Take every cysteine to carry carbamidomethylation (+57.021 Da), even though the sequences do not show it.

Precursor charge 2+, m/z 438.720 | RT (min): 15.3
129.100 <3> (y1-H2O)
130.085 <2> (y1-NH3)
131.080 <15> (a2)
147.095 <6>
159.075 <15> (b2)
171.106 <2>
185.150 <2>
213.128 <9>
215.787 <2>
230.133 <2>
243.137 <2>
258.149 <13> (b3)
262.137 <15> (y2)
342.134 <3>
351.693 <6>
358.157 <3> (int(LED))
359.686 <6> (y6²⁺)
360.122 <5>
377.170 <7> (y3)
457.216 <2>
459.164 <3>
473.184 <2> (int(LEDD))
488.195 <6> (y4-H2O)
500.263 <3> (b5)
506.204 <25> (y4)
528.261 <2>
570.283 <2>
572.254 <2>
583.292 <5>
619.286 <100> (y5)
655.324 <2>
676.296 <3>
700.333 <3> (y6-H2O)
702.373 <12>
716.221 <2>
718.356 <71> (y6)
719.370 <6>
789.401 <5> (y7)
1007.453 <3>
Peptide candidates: {"SAVLEDDK": 0.99}
Modifications: none
Elemental formula: C36H61N9O16
Protein match: Long-chain-fatty-acid--CoA ligase 1 (Acsl1, P41216)
Position in protein: 74-81
Species: Mus musculus
Neutral mass: 875.425 Da

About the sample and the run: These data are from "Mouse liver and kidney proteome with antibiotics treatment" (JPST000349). Organism(s): Mus musculus. The peptides result from digestion with trypsin. What were the spectra measured on? TripleTOF 5600.